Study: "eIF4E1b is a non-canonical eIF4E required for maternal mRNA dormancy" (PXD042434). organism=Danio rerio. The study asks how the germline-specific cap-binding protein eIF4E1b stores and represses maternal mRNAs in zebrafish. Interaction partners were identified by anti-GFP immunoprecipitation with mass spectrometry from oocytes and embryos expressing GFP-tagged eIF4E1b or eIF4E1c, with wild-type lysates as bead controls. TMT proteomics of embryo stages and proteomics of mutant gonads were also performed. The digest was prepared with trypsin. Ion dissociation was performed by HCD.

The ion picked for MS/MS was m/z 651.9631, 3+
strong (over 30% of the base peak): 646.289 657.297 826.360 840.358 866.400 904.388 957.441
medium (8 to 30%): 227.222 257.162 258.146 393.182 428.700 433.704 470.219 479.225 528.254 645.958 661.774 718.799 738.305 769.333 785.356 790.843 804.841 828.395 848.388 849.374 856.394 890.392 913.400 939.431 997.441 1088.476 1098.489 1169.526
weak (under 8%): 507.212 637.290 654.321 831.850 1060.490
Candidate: ERNQEQATMPDNTAAQK and a sodium ion in place of a proton (+21.982 Da), position not fixed by the fragments
Estimated confidence: 90%
Runners-up: none
From protein: Myosin-11a isoform X1 (myh11a, A0A8M9QFE6)
Taxon: Danio rerio
Precursor neutral mass: 1952.867 Da
Annotated peaks: 257.162 [y2-H2O], 258.146 [y2-NH3], 393.182 [b6^2], 428.700 [b7^2], 433.704 [y8^2], 470.219 [b8-H2O^2], 479.225 [b8^2], 528.254 [b4], 645.958 [precursor-H2O^3], 646.289 [precursor-NH3^3], 657.297 [b5], 661.774 [b11^2], 718.799 [b12^2], 785.356 [b6], 804.841 [b14^2], 826.360 [y15-NH3^2], 828.395 [a7], 831.850 [b15-NH3^2], 840.358 [b15^2], 848.388 [y8-H2O], 849.374 [y8-NH3], 856.394 [b7], 866.400 [y8], 904.388 [b16^2], 939.431 [b8-H2O], 957.441 [b8], 997.441 [y9], 1060.490 [a9], 1088.476 [b9], 1098.489 [y10], 1169.526 [y11]